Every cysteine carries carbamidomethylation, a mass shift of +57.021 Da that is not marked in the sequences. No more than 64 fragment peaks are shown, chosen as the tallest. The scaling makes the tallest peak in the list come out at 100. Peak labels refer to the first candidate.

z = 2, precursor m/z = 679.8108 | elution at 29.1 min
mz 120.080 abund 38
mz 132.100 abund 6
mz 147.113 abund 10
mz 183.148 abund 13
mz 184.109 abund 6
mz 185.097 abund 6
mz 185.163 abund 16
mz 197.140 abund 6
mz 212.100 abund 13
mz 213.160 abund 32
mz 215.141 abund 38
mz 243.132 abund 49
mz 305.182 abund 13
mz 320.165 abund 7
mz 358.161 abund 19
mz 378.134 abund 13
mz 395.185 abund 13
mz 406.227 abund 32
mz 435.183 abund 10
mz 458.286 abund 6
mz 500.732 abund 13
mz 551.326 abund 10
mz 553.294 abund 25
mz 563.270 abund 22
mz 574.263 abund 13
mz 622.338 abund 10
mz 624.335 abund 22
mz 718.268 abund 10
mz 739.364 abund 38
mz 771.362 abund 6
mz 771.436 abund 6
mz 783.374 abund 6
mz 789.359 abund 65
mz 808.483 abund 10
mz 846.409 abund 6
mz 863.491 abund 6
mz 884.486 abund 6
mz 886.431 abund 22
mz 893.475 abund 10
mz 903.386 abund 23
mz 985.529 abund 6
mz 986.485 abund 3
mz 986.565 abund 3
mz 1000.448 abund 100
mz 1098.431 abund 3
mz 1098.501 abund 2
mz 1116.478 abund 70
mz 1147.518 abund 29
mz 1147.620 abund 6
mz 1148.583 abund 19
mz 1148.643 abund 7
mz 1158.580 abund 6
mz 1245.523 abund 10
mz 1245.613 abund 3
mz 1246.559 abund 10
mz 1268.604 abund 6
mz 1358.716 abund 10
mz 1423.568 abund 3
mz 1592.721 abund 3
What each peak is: y10 1116.478; b2 243.132; a2 215.141; imm F 120.080; y7 739.364; y4 406.227; y5 553.294; y8 886.431; y6 624.335; b3 358.161; y3 305.182; y1 147.113; y11 1245.523
ID: LEDDFDAFTASK
P(correct): 99%
Modified residues: none
Monoisotopic mass: 1357.6038 Da
Error: +2.4 ppm
Explained intensity: 40%
Backbone bonds with an ion: 10 of 11
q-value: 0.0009
Protein match: Universal stress protein PHOS32 (LOC101498996, A0A1S2YU54)
Residues: 124-135
Organism: Cicer arietinum
Stretches of unproven order: A10-S11

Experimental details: Biological source: Cicer arietinum. Proteins were subjected to digestion with trypsin. Run on TripleTOF 6600.